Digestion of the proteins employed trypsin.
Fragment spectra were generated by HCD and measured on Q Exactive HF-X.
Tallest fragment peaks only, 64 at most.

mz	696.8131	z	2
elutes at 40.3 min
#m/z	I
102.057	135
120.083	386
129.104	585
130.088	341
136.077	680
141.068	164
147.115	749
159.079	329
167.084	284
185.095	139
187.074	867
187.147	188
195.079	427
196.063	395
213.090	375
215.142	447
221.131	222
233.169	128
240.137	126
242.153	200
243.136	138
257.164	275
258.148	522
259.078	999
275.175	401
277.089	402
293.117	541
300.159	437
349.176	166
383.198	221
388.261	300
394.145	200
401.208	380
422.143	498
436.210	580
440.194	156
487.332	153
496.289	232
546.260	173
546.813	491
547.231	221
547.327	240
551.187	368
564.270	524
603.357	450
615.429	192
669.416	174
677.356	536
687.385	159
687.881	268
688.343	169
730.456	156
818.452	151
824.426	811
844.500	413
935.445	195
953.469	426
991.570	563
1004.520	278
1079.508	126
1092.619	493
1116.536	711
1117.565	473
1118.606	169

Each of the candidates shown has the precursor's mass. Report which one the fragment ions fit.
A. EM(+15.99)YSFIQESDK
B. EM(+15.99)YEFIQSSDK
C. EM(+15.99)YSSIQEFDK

Option B: EM(+15.99)YEFIQSSDK.

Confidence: firm, 99%
Interpreted peaks: a(1) at 102.06 | F immonium at 120.08 | y(1)-H2O at 129.10 | y(1)-NH3 at 130.09 | Y immonium at 136.08 | y(1) at 147.12 | b(2)-CH4SO at 213.09 | b(2)-H2O at 259.08 | b(2) at 277.09 | y(3) at 349.18 | b(3)-H2O at 422.14 | y(4) at 436.21 | y(5)-H2O at 546.26 | b(4)-H2O at 551.19 | y(5) at 564.27 | y(6) at 677.36 | y(7) at 824.43 | y(8) at 953.47 | y(9) at 1116.54
Probable co-eluting peptide: GELTFNDKVIQK (2+), giving b(2) at 187.07 | y(2) at 275.18 | b(3) at 300.16 | y(3) at 388.26 | b(4) at 401.21 | y(4) at 487.33 | y(5) at 615.43 | y(6) at 730.46 | y(7) at 844.50 | y(8) at 991.57 | b(9) at 1004.52 | y(9) at 1092.62